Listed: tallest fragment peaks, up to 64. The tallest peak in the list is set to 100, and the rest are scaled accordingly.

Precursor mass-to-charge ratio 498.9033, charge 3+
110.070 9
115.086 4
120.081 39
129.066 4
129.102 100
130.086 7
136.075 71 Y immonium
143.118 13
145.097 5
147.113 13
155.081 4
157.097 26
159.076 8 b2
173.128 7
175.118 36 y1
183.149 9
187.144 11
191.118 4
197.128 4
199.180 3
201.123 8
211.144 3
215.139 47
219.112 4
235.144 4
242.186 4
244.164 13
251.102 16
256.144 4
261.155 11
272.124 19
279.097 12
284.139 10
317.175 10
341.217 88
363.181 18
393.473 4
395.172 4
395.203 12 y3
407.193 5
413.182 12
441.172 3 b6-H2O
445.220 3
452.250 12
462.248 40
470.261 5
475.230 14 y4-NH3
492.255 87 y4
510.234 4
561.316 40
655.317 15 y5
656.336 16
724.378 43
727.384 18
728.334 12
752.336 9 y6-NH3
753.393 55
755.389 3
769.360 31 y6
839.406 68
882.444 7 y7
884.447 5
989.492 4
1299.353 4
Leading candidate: ASAGGDGPLNYPGYR
Match confidence: 99%
Runners-up: none in contention
Modifications: none | Formula: C65H95N19O22 | Calculated mass: 1493.6899 Da | Mass error: -1.2 ppm | Bonds covered: 7 of 14 | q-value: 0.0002 | Observed mass: 1493.688 Da
Another precursor seems to contribute: GVDYVVGMR (2+), giving b2 157.10, b3 272.12, y3 363.18, y4 462.25, y5 561.32, y6 724.38, y7 839.41

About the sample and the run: Biological source: Schistosoma mansoni. The sample: material: esophageal fragment of adult worm; time: adult, 45 days after mouse infection. The digestion used trypsin. Analysis was carried out on Q Exactive HF.